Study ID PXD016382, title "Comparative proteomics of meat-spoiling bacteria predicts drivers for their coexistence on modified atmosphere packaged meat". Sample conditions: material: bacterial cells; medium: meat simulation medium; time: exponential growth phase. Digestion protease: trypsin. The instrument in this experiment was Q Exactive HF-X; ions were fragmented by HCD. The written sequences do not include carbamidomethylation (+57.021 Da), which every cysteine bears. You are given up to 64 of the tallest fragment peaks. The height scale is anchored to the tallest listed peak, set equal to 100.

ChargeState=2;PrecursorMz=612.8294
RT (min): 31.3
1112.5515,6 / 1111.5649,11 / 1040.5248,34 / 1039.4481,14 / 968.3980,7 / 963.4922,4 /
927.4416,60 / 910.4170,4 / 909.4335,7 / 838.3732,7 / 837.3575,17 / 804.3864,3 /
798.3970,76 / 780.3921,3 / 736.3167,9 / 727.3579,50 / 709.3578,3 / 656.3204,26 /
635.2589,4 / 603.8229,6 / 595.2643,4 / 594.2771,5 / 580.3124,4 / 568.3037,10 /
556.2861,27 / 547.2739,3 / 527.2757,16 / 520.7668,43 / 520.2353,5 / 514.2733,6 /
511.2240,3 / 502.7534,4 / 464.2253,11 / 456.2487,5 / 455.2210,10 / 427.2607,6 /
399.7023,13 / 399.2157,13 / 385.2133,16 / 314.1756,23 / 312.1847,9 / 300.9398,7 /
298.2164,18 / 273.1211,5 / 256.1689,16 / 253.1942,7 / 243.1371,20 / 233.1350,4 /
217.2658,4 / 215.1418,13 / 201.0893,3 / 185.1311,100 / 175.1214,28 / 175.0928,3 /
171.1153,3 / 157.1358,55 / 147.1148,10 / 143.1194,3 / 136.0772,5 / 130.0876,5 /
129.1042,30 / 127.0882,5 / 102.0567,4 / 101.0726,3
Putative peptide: IALEAAEQSHR
How sure: secure, 99%
PTMs: none
Calculated mass: 1223.6258 Da
Mass error: +15.0 ppm
Bonds covered: 10 of 10
Residues whose order the peaks leave open: none
Fragment matches: y1 +R 175.1214 | y2 +H 312.1847 | y3 +S 399.2157 | y4 +Q 527.2757 | y5 +E 656.3204 | y6 +A 727.3579 | y7 +A 798.3970 | y7++ 399.7023 | y8 +E 927.4416 | y8++ 464.2253 | y9 +L 1040.5248 | y9++ 520.7668 | y10 +A 1111.5649 | y10++ 556.2861 | b2 +IA 185.1311 | b3 +L 298.2164 | b4 +E 427.2607 | y7-H2O 780.3921 | y8-H2O 909.4335 | y8-NH3 910.4170 | y8-H2O++ 455.2210 | a2 157.1358 | precursor-H2O++ 603.8229 | internal EA 201.0893 | internal LE-CO 215.1418 | internal LE 243.1371 | internal ALE 314.1756 | internal ALEA 385.2133 | Imm-Q 101.0726 | Imm-E 102.0567